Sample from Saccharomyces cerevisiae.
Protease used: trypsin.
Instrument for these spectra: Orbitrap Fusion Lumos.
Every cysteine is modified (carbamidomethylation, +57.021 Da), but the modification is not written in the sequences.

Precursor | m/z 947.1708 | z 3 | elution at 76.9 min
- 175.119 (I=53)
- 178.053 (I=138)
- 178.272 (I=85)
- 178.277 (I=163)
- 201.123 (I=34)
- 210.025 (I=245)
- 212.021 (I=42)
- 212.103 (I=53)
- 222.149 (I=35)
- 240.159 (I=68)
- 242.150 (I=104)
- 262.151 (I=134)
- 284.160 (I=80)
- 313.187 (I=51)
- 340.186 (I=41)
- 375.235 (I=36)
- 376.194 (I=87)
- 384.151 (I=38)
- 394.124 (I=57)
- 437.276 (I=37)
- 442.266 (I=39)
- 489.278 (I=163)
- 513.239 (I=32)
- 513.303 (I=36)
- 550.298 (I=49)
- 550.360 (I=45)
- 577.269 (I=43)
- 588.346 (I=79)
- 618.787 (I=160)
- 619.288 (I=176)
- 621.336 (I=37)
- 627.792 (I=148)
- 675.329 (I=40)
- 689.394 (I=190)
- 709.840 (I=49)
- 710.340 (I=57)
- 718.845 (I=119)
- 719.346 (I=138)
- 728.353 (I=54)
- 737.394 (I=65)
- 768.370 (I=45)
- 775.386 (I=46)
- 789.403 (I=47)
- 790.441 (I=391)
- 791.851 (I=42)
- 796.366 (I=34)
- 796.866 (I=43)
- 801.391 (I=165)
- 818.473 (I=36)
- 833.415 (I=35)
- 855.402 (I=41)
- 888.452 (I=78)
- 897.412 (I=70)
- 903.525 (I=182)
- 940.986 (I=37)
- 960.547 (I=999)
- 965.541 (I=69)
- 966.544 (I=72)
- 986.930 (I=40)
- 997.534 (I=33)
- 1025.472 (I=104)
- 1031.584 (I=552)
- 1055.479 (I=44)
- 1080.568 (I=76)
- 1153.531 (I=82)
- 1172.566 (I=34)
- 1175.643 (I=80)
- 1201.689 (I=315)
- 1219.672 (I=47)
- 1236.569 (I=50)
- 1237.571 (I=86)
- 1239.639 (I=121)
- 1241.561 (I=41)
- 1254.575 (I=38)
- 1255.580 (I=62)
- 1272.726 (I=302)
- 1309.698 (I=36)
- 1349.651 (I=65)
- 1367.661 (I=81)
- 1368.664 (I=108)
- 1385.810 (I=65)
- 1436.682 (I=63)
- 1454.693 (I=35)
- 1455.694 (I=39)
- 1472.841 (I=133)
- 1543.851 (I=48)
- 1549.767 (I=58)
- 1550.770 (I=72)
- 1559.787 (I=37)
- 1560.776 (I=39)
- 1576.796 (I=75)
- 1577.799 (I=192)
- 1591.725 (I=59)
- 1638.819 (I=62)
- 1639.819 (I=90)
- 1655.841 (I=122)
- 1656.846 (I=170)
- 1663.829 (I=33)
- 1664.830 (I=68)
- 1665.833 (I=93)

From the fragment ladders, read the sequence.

Neutral mass 2838.491 Da (precursor m/z 947.1708, 3+).

From the C-terminus, the y series, with water plus one proton (19.018) as its origin:
y1 175.119: +156.101 = R
y2 262.151: +87.032 = S
y3 376.194: +114.043 = N
y4 489.278: +113.084 = L/I
y5 588.346: +99.068 = V
y6 689.394: +101.048 = T
y7 790.441: +101.047 = T
y8 903.525: +113.084 = L/I
y9 960.547: +57.022 = G
y10 1031.584: +71.037 = A
y? 1201.689: +170.105 = possibly A + V, or G + L/I (order not shown)
y? 1272.726: +71.037 = A
y? 1385.810: +113.084 = L/I
y? 1472.841: +87.031 = S
Interval from the last y ion to the full peptide (MH+): 1366.66 = a gap (residues unknown)

The b-ion series, read from the N-terminus, with a start of 1.007 (one proton):
b? 550.298: +549.291 = a gap (residues unknown)
b? 621.336: +71.038 = A
b? 768.370: +147.034 = M(+15.99)
b? 897.412: +129.042 = E
b? 1025.472: +128.060 = Q
b? 1153.531: +128.059 = Q
b? 1254.575: +101.044 = T
b? 1367.661: +113.086 = L/I
b? 1454.693: +87.032 = S
b? 1638.819: +184.126 = possibly A + L/I (order not shown)

Reading, N- to C-terminus: [549.291]AM[Oxidation]EQQTLSLA[170.105]AGLTTVLNSR (unresolved stretches are given as masses). L is written for L/I.

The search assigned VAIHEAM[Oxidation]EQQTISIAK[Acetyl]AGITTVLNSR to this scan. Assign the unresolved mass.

The gap of 549.291 is VAIHE, calculated 549.291.
The gap of 170.105 is K[Acetyl], calculated 170.106.
The whole peptide comes to 2838.491 Da, against 2838.491 measured.

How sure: 0.90
Marked peaks: {"y9": 960.547, "y10": 1031.584, "y7": 790.441, "y11": 1201.689, "y12": 1272.726, "y6": 689.394, "y8": 903.525, "b11-H2O++ iso1": 619.288, "y4": 489.278, "b11-H2O++": 618.787, "b11++": 627.792, "b13-H2O++ iso1": 719.346, "y2": 262.151, "y14": 1472.841, "b13-H2O++": 718.845, "b12 iso1": 1368.664, "b9": 1025.472, "internal AK[Acetyl]": 242.150, "b15 iso1": 1639.819, "y3": 376.194, "b10": 1153.531, "b12": 1367.661, "y5": 588.346, "b14-H2O iso1": 1550.770, "b8": 897.412, "y13": 1385.810, "b12-H2O": 1349.651, "b13-H2O": 1436.682, "b15": 1638.819, "b14-H2O": 1549.767, "y1": 175.119, "internal AK[Acetyl]A": 313.187, "b11-H2O": 1236.569, "b5": 550.298, "b14-H2O++": 775.386, "b7": 768.370, "b10++": 577.269, "b12-H2O++": 675.329, "b13 iso1": 1455.694, "internal SIAK[Acetyl]": 442.266, "b11": 1254.575, "b6": 621.336, "b13": 1454.693, "b8-CH4SO": 833.415, "internal IS": 201.123, "b9++": 513.239}